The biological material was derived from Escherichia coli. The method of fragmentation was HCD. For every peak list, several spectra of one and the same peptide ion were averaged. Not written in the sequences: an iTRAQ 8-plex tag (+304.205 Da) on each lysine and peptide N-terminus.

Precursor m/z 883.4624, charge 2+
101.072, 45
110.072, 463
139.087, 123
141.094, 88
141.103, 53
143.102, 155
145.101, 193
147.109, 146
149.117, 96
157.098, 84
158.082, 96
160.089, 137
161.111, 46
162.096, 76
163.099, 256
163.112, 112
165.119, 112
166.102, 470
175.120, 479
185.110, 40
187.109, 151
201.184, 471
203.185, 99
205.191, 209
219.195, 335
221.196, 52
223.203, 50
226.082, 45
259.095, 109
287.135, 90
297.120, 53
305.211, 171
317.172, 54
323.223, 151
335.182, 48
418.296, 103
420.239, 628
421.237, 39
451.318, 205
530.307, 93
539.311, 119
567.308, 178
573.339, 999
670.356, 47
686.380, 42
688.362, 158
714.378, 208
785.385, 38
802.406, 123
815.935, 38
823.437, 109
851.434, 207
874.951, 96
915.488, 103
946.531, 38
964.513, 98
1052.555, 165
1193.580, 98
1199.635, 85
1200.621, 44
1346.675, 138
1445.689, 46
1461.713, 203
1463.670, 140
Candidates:
- DFFHINN(+0.98)GLVER | confident
Modifications: deamidation on N7; Theoretical neutral mass: 1764.9102 Da; Intensity explained: 50%; Backbone bonds with an ion: 8 of 11; Source protein: Ureidoglycolate lyase (allA, P77731); Taxon: Escherichia coli
Marked peaks: 573.339 = y5; 420.239 = b1; 175.120 = y1; 110.072 = Imm-H; 714.378 = b3; 851.434 = b4; 567.308 = b2; 305.211 = cleaved tag; 1052.555 = y9; 688.362 = y6; 1346.675 = y11; 802.406 = y7; 539.311 = a2; 823.437 = a4; 915.488 = y8; 964.513 = b5; 1193.580 = b7; 874.951 = precursor-NH3++; 287.135 = y2-NH3; 1199.635 = y10; 670.356 = y6-H2O; 1200.621 = y10 13C; 686.380 = a3; 421.237 = b1 13C; 946.531 = b5-H2O; 785.385 = y7-NH3